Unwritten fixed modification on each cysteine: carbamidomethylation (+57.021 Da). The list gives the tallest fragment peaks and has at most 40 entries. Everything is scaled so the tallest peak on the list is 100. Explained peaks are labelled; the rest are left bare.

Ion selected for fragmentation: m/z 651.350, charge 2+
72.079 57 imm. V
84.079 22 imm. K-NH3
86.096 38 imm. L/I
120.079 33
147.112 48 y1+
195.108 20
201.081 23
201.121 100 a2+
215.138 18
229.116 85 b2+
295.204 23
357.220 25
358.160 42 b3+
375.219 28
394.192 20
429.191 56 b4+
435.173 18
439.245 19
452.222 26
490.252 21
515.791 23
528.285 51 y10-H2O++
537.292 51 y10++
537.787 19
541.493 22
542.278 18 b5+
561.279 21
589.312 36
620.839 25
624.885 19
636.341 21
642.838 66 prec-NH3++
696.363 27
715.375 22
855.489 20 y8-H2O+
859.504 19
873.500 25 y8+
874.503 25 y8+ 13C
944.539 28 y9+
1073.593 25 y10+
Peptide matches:
- IDEALSSPVSRK | fair, 80%
Neutral mass: 1300.685 Da

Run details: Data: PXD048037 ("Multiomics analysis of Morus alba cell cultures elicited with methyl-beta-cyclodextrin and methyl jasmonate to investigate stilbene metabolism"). Biological source: Morus alba. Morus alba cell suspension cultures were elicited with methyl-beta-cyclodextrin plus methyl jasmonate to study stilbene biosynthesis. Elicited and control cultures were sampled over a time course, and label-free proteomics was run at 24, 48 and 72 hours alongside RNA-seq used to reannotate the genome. The sample: material: suspension culture cells; extract: total protein, phenol extraction, tryptic digest. The protease used was trypsin. Tandem mass spectra were obtained on 6550 iFunnel Q-TOF LC/MS by means of CID fragmentation.